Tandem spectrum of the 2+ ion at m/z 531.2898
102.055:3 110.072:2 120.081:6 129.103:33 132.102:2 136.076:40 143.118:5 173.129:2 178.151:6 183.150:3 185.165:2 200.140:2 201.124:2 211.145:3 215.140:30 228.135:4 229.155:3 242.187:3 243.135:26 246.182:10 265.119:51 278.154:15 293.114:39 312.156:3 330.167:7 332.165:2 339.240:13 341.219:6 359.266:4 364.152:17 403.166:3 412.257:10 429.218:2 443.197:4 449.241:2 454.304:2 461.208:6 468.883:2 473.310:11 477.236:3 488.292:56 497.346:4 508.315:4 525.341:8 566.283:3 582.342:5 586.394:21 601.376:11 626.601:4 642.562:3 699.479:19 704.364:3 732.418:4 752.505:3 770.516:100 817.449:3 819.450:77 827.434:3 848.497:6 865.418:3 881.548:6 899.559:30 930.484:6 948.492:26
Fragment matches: 102.055 [Imm-E], 215.140 [a2], 243.135 [b2], 278.154 [y2], 312.156 [b3-H2O], 330.167 [b3], 332.165 [SMI internal], 339.240 [PIK internal], 429.218 [SMIP internal], 443.197 [b4-H2O], 461.208 [b4], 488.292 [y4], 601.376 [y5], 732.418 [y6], 819.450 [y7], 930.484 [y8-H2O], 948.492 [y8]
Candidate: LESMIPIKM (0.99)
Elemental formula: C47H84N10O13S2 | Calculated mass: 1060.5661 Da | Explained intensity: 37% | Bonds covered: 6 of 8 | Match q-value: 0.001 | From protein: Protein YIPF3 (YIPF3, Q9GZM5) | Protein positions: 134-142 | Protein's organism: Homo sapiens | Observed mass: 1060.565 Da
Likely co-fragmented peptide: YEALLNIKV, 2+, precursor 531.81. Ions: 246.182 [y2], 293.114 [b2], 359.266 [y3], 364.152 [b3], 473.310 [y4], 477.236 [b4], 586.394 [y5], 699.479 [y6], 704.364 [b6], 770.516 [y7], 817.449 [b7], 899.559 [y8]

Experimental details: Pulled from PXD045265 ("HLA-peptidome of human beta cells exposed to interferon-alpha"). In terms of species, the sample is from Homo sapiens. The peptides were measured without protease digestion. Mass spectrometer: Q Exactive HF.